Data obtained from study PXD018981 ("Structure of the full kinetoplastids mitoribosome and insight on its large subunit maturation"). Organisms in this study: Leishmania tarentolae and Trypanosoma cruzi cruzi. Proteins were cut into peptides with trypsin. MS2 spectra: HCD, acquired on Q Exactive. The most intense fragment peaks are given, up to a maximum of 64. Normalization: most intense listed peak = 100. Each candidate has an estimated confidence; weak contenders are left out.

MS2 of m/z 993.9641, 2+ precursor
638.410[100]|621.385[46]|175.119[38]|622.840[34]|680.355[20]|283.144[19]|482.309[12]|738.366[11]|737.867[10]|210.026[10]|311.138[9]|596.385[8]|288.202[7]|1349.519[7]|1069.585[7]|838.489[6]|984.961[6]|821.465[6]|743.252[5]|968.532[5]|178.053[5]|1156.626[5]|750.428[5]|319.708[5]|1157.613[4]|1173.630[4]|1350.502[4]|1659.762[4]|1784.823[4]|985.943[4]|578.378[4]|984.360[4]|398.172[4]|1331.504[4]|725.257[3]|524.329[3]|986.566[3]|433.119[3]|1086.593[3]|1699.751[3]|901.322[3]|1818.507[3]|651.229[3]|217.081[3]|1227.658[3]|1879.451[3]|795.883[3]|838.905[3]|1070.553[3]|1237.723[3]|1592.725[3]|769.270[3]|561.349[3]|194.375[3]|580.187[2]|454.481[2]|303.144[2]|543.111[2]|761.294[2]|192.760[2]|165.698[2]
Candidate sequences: {"YFSDDDASTFAEPPRLR": "99%"}
Mods: none | Molecular formula: C88H127N23O30 | Calculated mass: 1985.9119 Da | Share of listed intensity explained: 75% | Bonds covered: 11 of 16 | Protein match: Uncharacterized protein (LtaPh_2808600, A0A640KKI8) | Observed mass: 1985.914 Da | Order not fixed by the main ion series: Y1-F2, T9-F10, A11-E12, P13-R15
Annotation:
175.119: y1
283.144: a2
288.202: y2
311.138: b2
398.172: b3
433.119: internal SDDD
524.329: y4-NH3
621.385: y5-NH3
622.840: y11++
638.410: y5
680.355: y12++
737.867: y13++
738.366: y13++ isotope
743.252: b6
750.428: y6-NH3
821.465: y7-NH3
838.489: y7
838.905: y15++
901.322: b8
968.532: y8-NH3
984.360: b9-H2O
984.961: parent-H2O++
1069.585: y9-NH3
1173.630: y10
1227.658: y11-NH3
1331.504: b12-H2O
1349.519: b12
1659.762: y15-NH3